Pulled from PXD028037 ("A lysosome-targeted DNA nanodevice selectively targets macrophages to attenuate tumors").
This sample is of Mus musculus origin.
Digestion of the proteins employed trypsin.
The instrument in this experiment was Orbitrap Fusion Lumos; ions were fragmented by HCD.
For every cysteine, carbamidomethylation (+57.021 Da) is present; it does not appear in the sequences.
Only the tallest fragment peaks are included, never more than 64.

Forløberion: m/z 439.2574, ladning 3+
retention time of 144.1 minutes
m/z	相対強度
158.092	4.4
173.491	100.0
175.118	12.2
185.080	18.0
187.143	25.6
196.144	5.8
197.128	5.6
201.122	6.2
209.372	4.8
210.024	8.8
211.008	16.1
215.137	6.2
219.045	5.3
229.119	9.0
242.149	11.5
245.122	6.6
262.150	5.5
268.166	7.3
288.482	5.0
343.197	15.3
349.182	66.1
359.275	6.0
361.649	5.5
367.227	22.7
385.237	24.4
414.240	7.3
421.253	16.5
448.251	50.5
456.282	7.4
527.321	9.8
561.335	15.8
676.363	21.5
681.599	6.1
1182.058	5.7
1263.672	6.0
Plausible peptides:
* TLQLALDLVSSR (secure)
Formula: C57H102N16O19; Calculated mass: 1314.7507 Da; Precursor mass error: -0.3 ppm; Matched intensity: 51%; Cleavages seen: 10 of 11; Source protein: Coatomer subunit beta (Copb1, Q9JIF7)
Explained peaks:
158.092: y1-NH3
175.118: y1
187.143: a2
197.128: b2-H2O
201.122: LD-CO internal
215.137: b2
229.119: LD internal
242.149: LQ internal
245.122: y2-NH3
262.150: y2
343.197: b3
349.182: y3
448.251: y4
456.282: b4
527.321: b5
561.335: y5
676.363: y6